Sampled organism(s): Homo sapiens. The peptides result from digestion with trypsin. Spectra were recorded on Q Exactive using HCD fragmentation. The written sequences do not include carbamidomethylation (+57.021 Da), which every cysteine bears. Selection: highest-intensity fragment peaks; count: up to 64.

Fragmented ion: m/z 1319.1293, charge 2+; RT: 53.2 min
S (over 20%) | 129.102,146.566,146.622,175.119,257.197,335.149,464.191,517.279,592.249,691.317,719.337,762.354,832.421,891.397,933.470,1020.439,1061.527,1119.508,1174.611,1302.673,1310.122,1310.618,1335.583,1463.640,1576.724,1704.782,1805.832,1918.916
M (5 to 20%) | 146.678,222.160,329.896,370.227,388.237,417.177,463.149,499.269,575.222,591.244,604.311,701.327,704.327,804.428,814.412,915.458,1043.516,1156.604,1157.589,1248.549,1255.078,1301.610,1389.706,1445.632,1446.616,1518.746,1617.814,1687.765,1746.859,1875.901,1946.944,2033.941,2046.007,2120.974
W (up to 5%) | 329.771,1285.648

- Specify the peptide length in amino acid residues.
  Residue count: 22.

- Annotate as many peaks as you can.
  175.12 y1 +R, 335.15 y2 +C, 464.19 y3 +E, 592.25 y4 +Q, 691.32 y5 +V, 762.35 y6 +A, 891.40 y7 +E, 1020.44 y8 +E, 1119.51 y9 +V, 1248.55 y10 +E, 1335.58 y11 +S, 1463.64 y12 +Q, 1576.72 y13 +L, 1704.78 y14 +Q, 1805.83 y15 +T, 1918.92 y16 +L, 2033.94 y17 +D, 2120.97 y18 +S, 1255.08 y21^2+ +KME, 257.20 b2 +KK, 388.24 b3 +M, 517.28 b4 +E, 604.31 b5 +S, 719.34 b6 +D, 832.42 b7 +L, 933.47 b8 +T, 1061.53 b9 +Q, 1174.61 b10 +L, 1302.67 b11 +Q, 1389.71 b12 +S, 1518.75 b13 +E, 1617.81 b14 +V, 1746.86 b15 +E, 1875.90 b16 +E, 1946.94 b17 +A, 2046.01 b18 +V, 575.22 y4-NH3, 1445.63 y12-H2O, 1446.62 y12-NH3, 1687.77 y14-NH3, 370.23 b3-H2O, 499.27 b4-H2O, 701.33 b6-H2O, 814.41 b7-H2O, 915.46 b8-H2O, 1043.52 b9-H2O, 1156.60 b10-H2O, 1157.59 b10-NH3, 1285.65 b11-NH3, 804.43 a7, 1310.12 prec-H2O^2+, 1310.62 prec-NH3^2+, 463.15 int(MESD)

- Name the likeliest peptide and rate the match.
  {"KKMESDLTQLQSEVEEAVQECR": "99%"}

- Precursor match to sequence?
  The calculated m/z is 1319.1284, so the error is +0.7 ppm.

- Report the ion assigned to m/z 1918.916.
  The signal at m/z 1918.916 is annotated y16: the last 16 residues (LTQLQSEVEEAVQECR), charge 1+.

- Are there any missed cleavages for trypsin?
  Missed after K1 and K2; count 2.